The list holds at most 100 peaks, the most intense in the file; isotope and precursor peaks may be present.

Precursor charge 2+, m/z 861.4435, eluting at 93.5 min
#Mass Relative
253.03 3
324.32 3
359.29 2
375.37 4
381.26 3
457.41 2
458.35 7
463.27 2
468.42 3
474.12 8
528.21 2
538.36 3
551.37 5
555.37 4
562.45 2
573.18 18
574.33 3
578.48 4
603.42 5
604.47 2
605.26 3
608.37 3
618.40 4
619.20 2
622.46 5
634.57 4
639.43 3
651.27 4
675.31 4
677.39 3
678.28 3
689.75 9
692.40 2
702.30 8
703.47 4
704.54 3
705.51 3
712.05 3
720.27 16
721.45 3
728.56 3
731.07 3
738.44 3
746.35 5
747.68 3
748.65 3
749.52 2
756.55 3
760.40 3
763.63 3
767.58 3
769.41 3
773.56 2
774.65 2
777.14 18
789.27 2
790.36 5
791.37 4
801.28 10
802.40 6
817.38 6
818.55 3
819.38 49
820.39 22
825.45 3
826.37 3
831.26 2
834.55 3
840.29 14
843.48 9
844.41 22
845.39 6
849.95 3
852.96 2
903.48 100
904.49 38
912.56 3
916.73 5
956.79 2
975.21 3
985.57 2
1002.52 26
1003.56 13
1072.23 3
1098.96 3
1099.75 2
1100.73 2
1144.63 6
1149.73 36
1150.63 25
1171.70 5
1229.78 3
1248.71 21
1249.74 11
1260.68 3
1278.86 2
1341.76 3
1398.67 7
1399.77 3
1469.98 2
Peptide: DSGDVVFVPALAGLGAPH, 0.99
PTMs: none
Elemental formula: C78H120N20O24
Share of listed intensity explained: 60%
Bonds covered: 8 of 17
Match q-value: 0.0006
Source protein: Glycerol kinase (glpK, Q1CXI5)
Species: Myxococcus xanthus
Termini: one end was not made by the enzyme
Explained peaks: y2+ +PH = 253.03, y4+ +GA = 381.26, y6+ +GL = 551.37, y10+ = 903.48, y11+ +V = 1002.52, y12+ +F = 1149.73, y13+ +V = 1248.71, b5+ = 474.12, b6+ +V = 573.18, b7+ +F = 720.27, b8+ +V = 819.38, b12+ = 1171.70, b14+ +GL = 1341.76, b15+ +G = 1398.67, b7-H2O+ = 702.30, b8-H2O+ = 801.28, b6+ 13C = 574.33, b7-H2O+ 13C = 703.47, b7+ 13C = 721.45, b8-H2O+ 13C = 802.40, b8+ 13C = 820.39, y10+ 13C = 904.49, y11+ 13C = 1003.56, y12+ 13C = 1150.63, y13+ 13C = 1249.74, b15+ 13C = 1399.77

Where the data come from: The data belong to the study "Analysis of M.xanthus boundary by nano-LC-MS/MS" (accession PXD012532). The origin of the sample is Myxococcus xanthus DK 1622. Sample conditions: strain: DK1622; material: colony cells from interaction zone; medium: CTT agar (1.5%); pairing: wild type with wild type (non-boundary); genotype: wild type. Protein cleavage by trypsin. The instrument was LTQ Orbitrap Velos, and the fragmentation method was CID. MS2 resolution: low (0.5 m/z tolerance).